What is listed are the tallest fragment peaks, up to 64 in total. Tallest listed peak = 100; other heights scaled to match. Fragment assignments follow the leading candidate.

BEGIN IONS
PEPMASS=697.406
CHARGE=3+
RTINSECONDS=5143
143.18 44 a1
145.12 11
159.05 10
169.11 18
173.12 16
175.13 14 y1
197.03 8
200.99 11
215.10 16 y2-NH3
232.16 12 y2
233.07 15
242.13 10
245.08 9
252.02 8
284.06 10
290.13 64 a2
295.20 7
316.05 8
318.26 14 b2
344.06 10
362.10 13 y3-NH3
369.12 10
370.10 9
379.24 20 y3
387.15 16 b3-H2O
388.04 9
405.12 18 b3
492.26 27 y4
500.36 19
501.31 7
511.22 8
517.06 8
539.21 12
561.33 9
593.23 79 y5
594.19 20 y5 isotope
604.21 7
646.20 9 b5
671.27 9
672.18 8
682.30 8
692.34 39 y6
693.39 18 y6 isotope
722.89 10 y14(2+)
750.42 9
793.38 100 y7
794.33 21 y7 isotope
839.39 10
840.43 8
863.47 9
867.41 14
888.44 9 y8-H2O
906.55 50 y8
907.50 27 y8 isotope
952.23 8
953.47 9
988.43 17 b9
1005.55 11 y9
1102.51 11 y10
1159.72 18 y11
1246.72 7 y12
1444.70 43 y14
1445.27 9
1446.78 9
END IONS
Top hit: (+57.02)-LFSLKPTSGPVLTVTLFGR - 0.75; something unlisted - 0.25
Observed mass: 2089.196 Da

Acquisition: Cleavage enzyme: trypsin. The fragmentation method was HCD. MS2 resolution: low (0.5 m/z tolerance).